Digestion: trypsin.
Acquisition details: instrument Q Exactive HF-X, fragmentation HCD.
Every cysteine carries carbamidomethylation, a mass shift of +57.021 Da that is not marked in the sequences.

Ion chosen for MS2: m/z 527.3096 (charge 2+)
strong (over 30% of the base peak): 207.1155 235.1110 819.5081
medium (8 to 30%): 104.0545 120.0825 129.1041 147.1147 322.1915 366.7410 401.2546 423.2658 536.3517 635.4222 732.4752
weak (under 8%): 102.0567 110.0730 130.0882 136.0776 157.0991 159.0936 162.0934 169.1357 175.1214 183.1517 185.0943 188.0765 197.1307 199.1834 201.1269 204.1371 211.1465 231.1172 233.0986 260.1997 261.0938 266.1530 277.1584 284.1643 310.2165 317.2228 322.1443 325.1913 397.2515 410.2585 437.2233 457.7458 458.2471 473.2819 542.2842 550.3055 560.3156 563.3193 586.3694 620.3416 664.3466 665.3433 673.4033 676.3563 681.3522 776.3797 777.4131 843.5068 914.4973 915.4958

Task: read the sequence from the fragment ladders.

The 2+ precursor ion, m/z 527.3096, has neutral mass 1052.605 Da.

y ions, from the C-terminus, starting at water plus a proton (19.018):
y1 147.1147: +128.0969 = K
y2 260.1997: +113.0850 = L/I
y3 423.2658: +163.0661 = Y
y4 536.3517: +113.0859 = L/I
y5 635.4222: +99.0705 = V
y6 732.4752: +97.0530 = P
y7 819.5081: +87.0329 = S
What is left from the last y ion to MH+: 234.10 = a gap, perhaps A + Y, or F + S, or H + P

b ladder as read from the N-terminus, with a proton (1.007) as the base:
b2 235.1110: +234.1037 = a gap, perhaps A + Y, or F + S, or H + P
b3 322.1443: +87.0333 = S

Putting the steps together: [gap 234.1037]SPVLYLK. This is not a full sequence. Each L may be isoleucine.

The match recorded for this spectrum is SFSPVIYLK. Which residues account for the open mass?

234.1037 = SF (calculated 234.100)
The whole peptide comes to 1052.591 Da, against 1052.605 measured.

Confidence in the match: 99%
Peak annotations: imm F 120.0825; y1-18 129.1041; y1-17 130.0882; imm Y 136.0776; y1 147.1147; SP-28 internal 157.0991; PV-28 internal 169.1357; SP internal 185.0943; PV internal 197.1307; a2 207.1155; b2 235.1110; y2 260.1997; SPV-18 internal 266.1530; IY internal 277.1584; SPV internal 284.1643; PVI internal 310.2165; b3 322.1443; y6^2 366.7410; SPVI internal 397.2515; y7-18^2 401.2546; y7^2 410.2585; y3 423.2658; PVIY internal 473.2819; y4 536.3517; PVIYL internal 586.3694; y5 635.4222; y6 732.4752; y7 819.5081